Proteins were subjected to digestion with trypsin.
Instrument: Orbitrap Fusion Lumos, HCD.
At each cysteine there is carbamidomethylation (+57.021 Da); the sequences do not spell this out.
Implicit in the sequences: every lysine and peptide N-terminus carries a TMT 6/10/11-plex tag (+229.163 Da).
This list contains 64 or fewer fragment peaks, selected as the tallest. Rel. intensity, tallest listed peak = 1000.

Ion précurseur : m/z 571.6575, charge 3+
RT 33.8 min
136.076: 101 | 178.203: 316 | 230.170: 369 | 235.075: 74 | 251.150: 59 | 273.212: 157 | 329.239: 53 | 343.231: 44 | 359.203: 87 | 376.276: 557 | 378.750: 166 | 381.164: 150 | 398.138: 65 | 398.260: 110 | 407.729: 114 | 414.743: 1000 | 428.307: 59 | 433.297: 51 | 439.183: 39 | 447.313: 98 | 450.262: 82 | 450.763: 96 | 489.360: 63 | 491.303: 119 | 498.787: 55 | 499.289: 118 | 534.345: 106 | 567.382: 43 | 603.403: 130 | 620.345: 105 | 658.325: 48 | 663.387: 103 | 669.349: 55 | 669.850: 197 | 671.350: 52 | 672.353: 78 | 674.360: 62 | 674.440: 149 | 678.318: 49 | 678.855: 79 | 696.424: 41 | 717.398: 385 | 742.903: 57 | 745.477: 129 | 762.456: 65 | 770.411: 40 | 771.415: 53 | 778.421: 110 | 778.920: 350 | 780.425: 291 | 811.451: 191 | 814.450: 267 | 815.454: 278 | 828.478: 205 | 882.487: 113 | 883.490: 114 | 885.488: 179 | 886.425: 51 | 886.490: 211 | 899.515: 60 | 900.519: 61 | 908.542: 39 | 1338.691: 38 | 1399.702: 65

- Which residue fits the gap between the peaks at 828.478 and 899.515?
  Between the peaks lies a gap of 71.037, matching alanine (A), for which the residue mass is 71.037.

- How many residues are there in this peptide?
  The peptide has 11 residues.

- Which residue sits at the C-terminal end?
  K = lysine.

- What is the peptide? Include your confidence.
  VVREDAPPEDK
How sure: 0.99

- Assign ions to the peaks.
  230.170 = cleaved tag, 329.239 = b1, 359.203 = y4^2, 376.276 = y1, 407.729 = y5^2, 414.743 = b5^2, 428.307 = b2, 439.183 = internal PPED, 450.262 = b6^2, 491.303 = y2, 498.787 = b7^2, 567.382 = b3-NH3, 620.345 = y3, 669.349 = b10^2, 696.424 = b4-NH3, 717.398 = y4, 811.451 = b5-NH3, 814.450 = y5, 815.454 = y5 13C, 828.478 = b5, 882.487 = b6-NH3, 883.490 = b6-NH3 13C, 885.488 = y6, 899.515 = b6, 900.519 = b6 13C